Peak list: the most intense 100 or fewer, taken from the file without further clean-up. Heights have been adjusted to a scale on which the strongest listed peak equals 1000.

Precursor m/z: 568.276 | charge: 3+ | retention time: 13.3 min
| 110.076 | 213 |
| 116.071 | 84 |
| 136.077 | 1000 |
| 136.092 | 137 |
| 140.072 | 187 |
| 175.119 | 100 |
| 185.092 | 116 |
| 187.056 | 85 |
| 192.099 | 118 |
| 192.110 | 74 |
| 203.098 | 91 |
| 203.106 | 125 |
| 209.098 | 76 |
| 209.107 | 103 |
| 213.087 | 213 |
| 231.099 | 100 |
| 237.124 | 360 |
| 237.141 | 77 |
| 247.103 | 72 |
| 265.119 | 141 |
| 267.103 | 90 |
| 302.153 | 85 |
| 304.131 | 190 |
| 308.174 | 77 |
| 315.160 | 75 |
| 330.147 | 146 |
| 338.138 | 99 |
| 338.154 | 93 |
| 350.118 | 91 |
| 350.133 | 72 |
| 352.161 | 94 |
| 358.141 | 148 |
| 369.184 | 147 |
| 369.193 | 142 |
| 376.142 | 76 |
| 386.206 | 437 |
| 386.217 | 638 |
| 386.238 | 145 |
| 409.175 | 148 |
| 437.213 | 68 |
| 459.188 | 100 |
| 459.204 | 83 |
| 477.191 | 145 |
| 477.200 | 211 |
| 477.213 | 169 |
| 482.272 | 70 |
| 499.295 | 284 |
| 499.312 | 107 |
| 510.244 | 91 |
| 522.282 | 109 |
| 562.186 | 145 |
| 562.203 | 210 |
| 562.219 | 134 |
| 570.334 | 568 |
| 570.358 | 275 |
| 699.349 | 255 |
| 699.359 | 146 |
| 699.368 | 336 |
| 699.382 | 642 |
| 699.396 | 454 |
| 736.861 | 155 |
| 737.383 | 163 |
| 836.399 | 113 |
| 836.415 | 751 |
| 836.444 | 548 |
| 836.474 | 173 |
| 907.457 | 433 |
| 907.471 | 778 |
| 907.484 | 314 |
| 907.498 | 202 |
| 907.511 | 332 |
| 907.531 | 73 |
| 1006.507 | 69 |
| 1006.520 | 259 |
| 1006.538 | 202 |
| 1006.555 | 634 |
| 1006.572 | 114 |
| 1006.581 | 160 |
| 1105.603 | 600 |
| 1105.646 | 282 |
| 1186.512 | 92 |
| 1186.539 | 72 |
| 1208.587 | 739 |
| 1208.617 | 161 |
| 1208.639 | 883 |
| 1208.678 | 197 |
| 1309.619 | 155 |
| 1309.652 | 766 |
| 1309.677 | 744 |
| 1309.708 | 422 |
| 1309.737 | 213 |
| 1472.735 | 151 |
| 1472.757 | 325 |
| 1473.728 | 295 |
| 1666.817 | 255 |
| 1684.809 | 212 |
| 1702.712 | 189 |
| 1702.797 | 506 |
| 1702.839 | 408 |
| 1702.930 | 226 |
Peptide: ETYTCVVAHEALPNR
Confidence in the match: secure, 99%
Alternatives: none found
Calculated mass: 1701.8145 Da
Explained intensity: 35%
Protein: Immunoglobulin heavy constant mu (IGHM, P01871)
Residues: 409-423
Measured neutral mass: 1701.806 Da
Residues the ladder does not order: E1-T2, P13-N14
Peak assignments:
- imm(Y), 136.08
- y8, 907.47
- y12, 1309.68
- y6, 699.38
- y3, 386.22
- y10, 1105.60
- y5, 570.33
- y7, 836.44
- prec, 1702.84
- y4, 499.30
- b2-H2O, 213.09
- b4-H2O, 477.20
- y9, 1006.54
- internal-TCV, 304.13
- y11, 1208.62
- y13++, 736.86
- y13, 1472.74
- y3-NH3, 369.18
- a2, 203.11
- y3-NH3++, 185.09
- b2, 231.10
- y1, 175.12
- b11-H2O, 1186.51
- internal-CVV, 302.15
- internal-VAH, 308.17
- b3-H2O, 376.14
- y4-NH3, 482.27
- internal-VAHE, 437.21

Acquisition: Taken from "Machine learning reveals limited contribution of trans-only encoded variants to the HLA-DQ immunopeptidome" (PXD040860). Biological source: Homo sapiens. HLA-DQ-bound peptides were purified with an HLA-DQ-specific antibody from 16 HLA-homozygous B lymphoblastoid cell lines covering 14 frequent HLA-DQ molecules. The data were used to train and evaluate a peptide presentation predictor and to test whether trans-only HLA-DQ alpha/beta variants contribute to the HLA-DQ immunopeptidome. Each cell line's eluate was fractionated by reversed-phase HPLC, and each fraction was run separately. Sample conditions: run type: fraction series; strain: IHW09072; material: HLA-homozygous B lymphoblastoid cells; medium: RPMI with 15% fetal bovine serum and sodium pyruvate; extract: HLA-DQ-bound peptides (SPVL3 antibody affinity eluate); fraction: RP-HPLC fraction 19. Undigested sample; no protease applied. Spectra from TripleTOF 5600.